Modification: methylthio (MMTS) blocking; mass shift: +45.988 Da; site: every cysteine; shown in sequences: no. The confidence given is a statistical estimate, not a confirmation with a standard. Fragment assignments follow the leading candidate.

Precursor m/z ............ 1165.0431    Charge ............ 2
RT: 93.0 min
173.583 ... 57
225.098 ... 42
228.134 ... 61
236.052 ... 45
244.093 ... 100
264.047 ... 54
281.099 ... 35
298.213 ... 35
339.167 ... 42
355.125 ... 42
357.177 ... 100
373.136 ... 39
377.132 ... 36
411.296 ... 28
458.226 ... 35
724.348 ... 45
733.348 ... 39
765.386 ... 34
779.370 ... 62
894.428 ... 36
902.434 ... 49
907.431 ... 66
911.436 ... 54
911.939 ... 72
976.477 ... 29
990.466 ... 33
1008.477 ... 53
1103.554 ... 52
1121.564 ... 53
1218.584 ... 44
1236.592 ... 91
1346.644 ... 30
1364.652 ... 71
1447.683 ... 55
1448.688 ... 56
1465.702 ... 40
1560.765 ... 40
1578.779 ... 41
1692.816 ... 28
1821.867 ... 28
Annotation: 244.09 internal-EN, 357.18 internal-LDQ, 1236.59 b11+, 911.94 b16++ iso1, 1364.65 b12+, 907.43 b8+, 779.37 b7+, 228.13 internal-LN, 1448.69 b13-H2O+ iso1, 1447.68 b13-H2O+, 264.05 internal-NC, 911.44 b16++, 1008.48 b9+, 1121.56 b10+, 1103.55 b10-H2O+, 902.43 b16-H2O++, 236.05 internal-NC-CO, 724.35 b13-H2O++, 1218.58 b11-H2O+, 355.13 b3-H2O+, 1578.78 b14+, 1560.77 b14-H2O+, 1465.70 b13+, 373.14 b3+, 733.35 b13++, 377.13 y3-H2O+, 458.23 internal-QTLD, 281.10 y2+, 990.47 b9-H2O+, 1346.64 b12-H2O+, 1692.82 b15+, 1821.87 b16+
First choice: EENVGLHQTLDQTLNELNCI - 99%
PTMs: only the fixed ones | Monoisotopic mass: 2328.0726 Da | Precursor mass error: -0.4 ppm | Bonds covered: 12 of 19 | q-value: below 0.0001 | Organism: Mus musculus

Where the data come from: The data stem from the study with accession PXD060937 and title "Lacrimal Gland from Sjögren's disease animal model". Derived from Mus musculus. Conditions of this sample: material: lacrimal gland; strain: NOR/LtJ (NOD-derived); health: Sjögren's disease model (dry eye); time: 38 weeks of age; extract: urea lysate, S-Trap tryptic digest. Proteolytic enzyme: trypsin. Acquisition details: instrument Orbitrap Fusion ETD, fragmentation HCD.